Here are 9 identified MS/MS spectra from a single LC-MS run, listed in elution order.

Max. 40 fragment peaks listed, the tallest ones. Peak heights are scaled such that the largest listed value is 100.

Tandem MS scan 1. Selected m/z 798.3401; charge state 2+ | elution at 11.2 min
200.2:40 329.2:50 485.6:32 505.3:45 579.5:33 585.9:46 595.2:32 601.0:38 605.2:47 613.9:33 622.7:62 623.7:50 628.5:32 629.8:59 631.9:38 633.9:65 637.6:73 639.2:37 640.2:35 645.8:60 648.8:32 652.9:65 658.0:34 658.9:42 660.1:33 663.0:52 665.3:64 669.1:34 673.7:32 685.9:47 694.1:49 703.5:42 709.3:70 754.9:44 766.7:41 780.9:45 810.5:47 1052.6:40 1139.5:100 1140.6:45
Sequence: AGAEQSGGQTGM(ox)SGGER
Probability correct: 99%
Alternatives: n/a
PTMs: oxidation on M12; Explained intensity: 23%; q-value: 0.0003; Protein: Tetratricopeptide TPR_4 (Mchl_4149, B7L121); Position in protein: 34-50; Precursor neutral mass: 1594.666 Da; Residues the ladder does not order: A1-A3, G7-Q9, G11-M12, S13-R17
Fragment ions: b3 at 200.2, b4 at 329.2, y5 at 505.3, y7 at 709.3, y8 at 810.5, y11 at 1052.6, y12 at 1139.5, y12 isotope at 1140.6

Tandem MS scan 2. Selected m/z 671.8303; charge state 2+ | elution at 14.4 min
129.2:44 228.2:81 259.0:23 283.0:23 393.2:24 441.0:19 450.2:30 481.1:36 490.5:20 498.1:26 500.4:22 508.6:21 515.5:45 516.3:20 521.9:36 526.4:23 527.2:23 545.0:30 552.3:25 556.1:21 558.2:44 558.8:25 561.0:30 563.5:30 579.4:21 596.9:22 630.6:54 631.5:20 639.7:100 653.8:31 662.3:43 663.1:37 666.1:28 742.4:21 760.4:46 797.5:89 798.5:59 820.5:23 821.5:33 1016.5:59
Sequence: GAVVGGAAGSM(ox)AGHGK
Probability correct: 90%
Alternatives: n/a
PTMs: oxidation on M11; Explained intensity: 18%; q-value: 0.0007; Precursor neutral mass: 1341.646 Da; Residues the ladder does not order: G1-A2, G5-A8, G9-K16
Fragment ions: b2 at 129.2, b3 at 228.2, y8-H2O at 742.4, y8 at 760.4, y12 at 1016.5

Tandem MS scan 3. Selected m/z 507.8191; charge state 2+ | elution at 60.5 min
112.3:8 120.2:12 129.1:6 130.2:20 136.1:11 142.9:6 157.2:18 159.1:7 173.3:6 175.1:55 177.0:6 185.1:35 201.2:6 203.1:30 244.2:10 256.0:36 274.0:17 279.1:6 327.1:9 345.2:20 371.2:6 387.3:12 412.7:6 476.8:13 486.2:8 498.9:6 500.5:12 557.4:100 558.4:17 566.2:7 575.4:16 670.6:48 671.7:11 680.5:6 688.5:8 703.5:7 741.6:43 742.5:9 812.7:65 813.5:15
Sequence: TTAALGLVLR
Probability correct: 99%
Alternatives: n/a
PTMs: none; Explained intensity: 72%; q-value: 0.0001; Precursor neutral mass: 1013.624 Da; Residues the ladder does not order: V8-R10
Fragment ions: y1-H2O at 157.2, y1 or a2 at 175.1, b2-H2O at 185.1, b2 at 203.1, b3 at 274.0, b4-H2O at 327.1, b4 at 345.2, y7++ at 371.2, y3 at 387.3, p-H2O++ at 498.9, y4 at 500.5, y5 at 557.4, y5 isotope at 558.4, y6 at 670.6, y6 isotope at 671.7, y7 at 741.6, y7 isotope at 742.5, y8 at 812.7, y8 isotope at 813.5

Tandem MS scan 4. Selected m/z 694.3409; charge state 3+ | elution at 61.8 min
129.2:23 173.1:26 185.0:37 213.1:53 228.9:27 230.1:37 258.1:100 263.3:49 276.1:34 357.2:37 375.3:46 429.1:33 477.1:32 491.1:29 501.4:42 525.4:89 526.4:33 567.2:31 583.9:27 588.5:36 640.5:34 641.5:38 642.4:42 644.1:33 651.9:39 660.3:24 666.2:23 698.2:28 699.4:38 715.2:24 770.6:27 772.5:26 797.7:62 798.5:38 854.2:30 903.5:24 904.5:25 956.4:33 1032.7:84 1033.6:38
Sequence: C(cam)DVLGAAIDAAAPTDDPRPR
Probability correct: 99%
Alternatives: n/a
PTMs: carbamidomethylation on C1; Explained intensity: 43%; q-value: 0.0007; Protein: tRNA (guanine-N(1)-)-methyltransferase (trmD, A0AAX3WGJ1); Position in protein: 76-95; Precursor neutral mass: 2080.001 Da; Residues the ladder does not order: C1-D2, G5-A7, A10-D15, P17-R20
Fragment ions: b2-H2O at 258.1, y4++ at 263.3, b2 at 276.1, b3-H2O at 357.2, b3 at 375.3, y4 at 525.4, y4 isotope at 526.4, y11++ at 583.9, y5 at 640.5, y12++ at 641.5, y13++ at 698.2, a8 at 772.5, y16++ at 797.7, y17++ at 854.2, y18++ at 903.5

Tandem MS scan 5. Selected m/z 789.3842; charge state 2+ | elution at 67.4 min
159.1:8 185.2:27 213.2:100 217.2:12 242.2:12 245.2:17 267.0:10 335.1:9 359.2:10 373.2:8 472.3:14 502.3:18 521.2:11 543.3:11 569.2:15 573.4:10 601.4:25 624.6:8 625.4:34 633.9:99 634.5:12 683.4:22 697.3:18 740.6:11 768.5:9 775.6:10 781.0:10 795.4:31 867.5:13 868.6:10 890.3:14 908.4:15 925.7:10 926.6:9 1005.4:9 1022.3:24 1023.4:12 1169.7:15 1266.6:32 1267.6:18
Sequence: IVVPFNINC(cam)GEC(cam)R
Probability correct: 99%
Alternatives: n/a
PTMs: carbamidomethylation on C9 and carbamidomethylation on C12; Explained intensity: 57%; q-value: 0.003; Precursor neutral mass: 1576.754 Da; Residues the ladder does not order: I1-V2, N8-C9, G10-E11, C12-R13
Fragment ions: a2 at 185.2, b2 at 213.2, y2 at 335.1, y4 at 521.2, y10++ at 633.9, y11++ at 683.4, y6 at 795.4, y7-H2O at 890.3, y7 at 908.4, y8-NH3 at 1005.4, y8 at 1022.3, y8 isotope at 1023.4, y9 at 1169.7, y10 at 1266.6, y10 isotope at 1267.6

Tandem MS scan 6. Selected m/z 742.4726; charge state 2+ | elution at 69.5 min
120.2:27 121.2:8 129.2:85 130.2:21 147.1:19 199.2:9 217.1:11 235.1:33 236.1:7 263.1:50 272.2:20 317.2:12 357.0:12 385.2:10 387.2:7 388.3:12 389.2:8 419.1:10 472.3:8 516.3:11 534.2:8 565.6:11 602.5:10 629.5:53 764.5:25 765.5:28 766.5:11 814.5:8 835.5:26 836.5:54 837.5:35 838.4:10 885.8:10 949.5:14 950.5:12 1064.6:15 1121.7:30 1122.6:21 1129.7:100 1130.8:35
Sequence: ILKPFANLTIVVR
Probability correct: 90%
Alternatives: n/a
PTMs: none; Explained intensity: 28%; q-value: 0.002; Protein: Large ribosomal subunit protein uL22 (rplV, A9W4Q6); Position in protein: 108-120; Precursor neutral mass: 1482.931 Da; Residues the ladder does not order: P4-F5, N7-R13
Fragment ions: imm(F) at 120.2, a2 at 199.2, y10++ at 565.6, y11++ at 629.5, y7 at 814.5, y8 at 885.8, y10 at 1129.7, y10 isotope at 1130.8

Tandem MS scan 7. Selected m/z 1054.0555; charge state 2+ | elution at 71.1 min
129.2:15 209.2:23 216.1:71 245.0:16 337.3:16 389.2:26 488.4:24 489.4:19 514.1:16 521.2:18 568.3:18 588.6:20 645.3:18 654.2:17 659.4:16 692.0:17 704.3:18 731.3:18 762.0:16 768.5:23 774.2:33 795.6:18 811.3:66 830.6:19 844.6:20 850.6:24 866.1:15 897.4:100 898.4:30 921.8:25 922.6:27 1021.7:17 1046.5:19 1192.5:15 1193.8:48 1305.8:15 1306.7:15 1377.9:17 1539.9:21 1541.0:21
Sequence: TNVPGVYAIGDVAGPPMLAHK
Probability correct: 90%
Alternatives: n/a
PTMs: none; Explained intensity: 42%; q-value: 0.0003; Precursor neutral mass: 2106.096 Da; Residues the ladder does not order: T1-N2, V3-V6, G10-A13, G14-K21
Fragment ions: y1-H2O at 129.2, b2 at 216.1, y3-H2O at 337.3, b6 or y11++ at 568.3, b7 at 731.3, y16-H2O++ at 811.3, y8 at 850.6, y18++ or b9-H2O at 897.4, y12 at 1192.5, y13 at 1305.8, y13 isotope at 1306.7, y15 at 1539.9, y15 isotope at 1541.0

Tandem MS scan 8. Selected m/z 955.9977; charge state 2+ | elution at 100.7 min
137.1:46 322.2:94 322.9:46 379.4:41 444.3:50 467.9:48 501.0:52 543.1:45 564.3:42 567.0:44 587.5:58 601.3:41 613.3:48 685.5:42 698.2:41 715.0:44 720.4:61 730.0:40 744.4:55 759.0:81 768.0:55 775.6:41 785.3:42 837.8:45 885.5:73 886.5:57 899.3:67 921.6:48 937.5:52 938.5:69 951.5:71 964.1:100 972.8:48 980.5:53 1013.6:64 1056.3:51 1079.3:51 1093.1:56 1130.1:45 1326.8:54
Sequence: DGSVLLEALKGDLYDFR
Probability correct: 90%
Alternatives: n/a
PTMs: none; Explained intensity: 16%; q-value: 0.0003; Precursor neutral mass: 1909.981 Da; Residues the ladder does not order: D1-L5, E7-L9, G11-D15, F16-R17
Fragment ions: y2 at 322.2, y12++ at 720.4, y7 at 885.5, y8 at 1013.6, y11 at 1326.8

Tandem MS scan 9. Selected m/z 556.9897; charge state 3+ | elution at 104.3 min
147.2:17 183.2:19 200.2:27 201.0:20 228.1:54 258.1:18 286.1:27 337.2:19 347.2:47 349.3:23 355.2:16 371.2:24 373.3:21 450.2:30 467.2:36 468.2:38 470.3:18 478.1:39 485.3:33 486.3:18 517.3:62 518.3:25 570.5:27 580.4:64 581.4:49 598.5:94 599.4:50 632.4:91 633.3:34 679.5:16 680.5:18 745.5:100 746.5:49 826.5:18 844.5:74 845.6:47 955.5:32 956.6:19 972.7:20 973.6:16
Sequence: QVGSLIVQVLDGIAEK
Probability correct: 99%
Alternatives: n/a
PTMs: none; Explained intensity: 62%; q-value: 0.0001; Protein: Serine hydroxymethyltransferase (glyA, A9VYW6); Position in protein: 392-407; Precursor neutral mass: 1667.947 Da; Residues the ladder does not order: Q1-V2, G3-L5, G12-I13, A14-E15
Fragment ions: y1 at 147.2, a2 at 200.2, b2 at 228.1, y2-H2O at 258.1, y3 at 347.2, b7++ at 349.3, b4-NH3 at 355.2, y7++ at 373.3, b5 at 485.3, y5 at 517.3, y5 isotope at 518.3, b6 at 598.5, y6 at 632.4, y6 isotope at 633.3, b7-H2O at 679.5, b7-NH3 at 680.5, y7 at 745.5, y7 isotope at 746.5, y8-H2O at 826.5, y8 at 844.5, y8 isotope at 845.6, y9 at 972.7

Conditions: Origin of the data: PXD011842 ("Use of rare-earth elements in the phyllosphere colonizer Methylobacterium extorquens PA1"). This sample is of Methylorubrum extorquens PA1 origin. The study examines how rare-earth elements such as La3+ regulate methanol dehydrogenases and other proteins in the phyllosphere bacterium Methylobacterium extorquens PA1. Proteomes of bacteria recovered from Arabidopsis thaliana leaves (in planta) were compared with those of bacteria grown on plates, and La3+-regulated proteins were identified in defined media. Recorded for this sample: strain: PA1; material: bacterial cells. Protease for the digest: trypsin. The mass spectrometer used was Orbitrap Fusion, with HCD as the fragmentation method. Fragment m/z values are accurate only to about 0.5.